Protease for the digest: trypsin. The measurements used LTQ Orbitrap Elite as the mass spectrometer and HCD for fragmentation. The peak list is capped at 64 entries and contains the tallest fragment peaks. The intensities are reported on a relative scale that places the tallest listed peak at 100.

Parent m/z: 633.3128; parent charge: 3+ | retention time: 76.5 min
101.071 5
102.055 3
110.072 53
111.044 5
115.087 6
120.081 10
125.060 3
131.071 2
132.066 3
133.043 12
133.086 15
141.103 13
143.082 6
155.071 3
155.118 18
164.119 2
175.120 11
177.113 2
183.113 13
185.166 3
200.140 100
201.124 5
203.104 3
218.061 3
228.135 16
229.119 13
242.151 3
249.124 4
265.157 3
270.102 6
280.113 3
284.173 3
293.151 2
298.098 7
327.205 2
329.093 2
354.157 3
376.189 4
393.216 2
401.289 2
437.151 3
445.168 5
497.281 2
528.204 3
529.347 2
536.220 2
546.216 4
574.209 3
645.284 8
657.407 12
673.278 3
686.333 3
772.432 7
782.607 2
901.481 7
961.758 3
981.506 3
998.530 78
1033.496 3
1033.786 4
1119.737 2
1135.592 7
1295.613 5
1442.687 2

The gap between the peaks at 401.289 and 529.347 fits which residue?
The gap comes to 128.058. The residue that fits is glutamine (Q), residue mass 128.059.

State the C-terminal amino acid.
That is arginine (R).

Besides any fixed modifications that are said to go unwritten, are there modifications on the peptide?
Yes, modified as follows: carbamidomethylation on C6.

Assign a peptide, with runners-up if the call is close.
NIVEFC[+57.0215]HPEDQQLLR
Match confidence: 0.99

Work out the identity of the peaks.
imm. Q = 101.07, imm. E = 102.06, imm. H = 110.07, imm. F = 120.08, imm. C(cam) = 133.04, y1 = 175.12, a2 = 200.14, int. VE-CO = 201.12, b2 = 228.14, int. VE = 229.12, int. QL = 242.15, int. C[+57.0215]H-CO = 270.10, int. C[+57.0215]H = 298.10, b3 = 327.21, int. VEF = 376.19, y3 = 401.29, int. EFC[+57.0215] = 437.15, int. FC[+57.0215]H = 445.17, y4 = 529.35, int. VEFC[+57.0215] = 536.22, int. EFC[+57.0215]H = 574.21, y5 = 657.41, y6 = 772.43, y7 = 901.48, y8-NH3 = 981.51, y8 = 998.53, y9 = 1135.59, y10 = 1295.61, y11 = 1442.69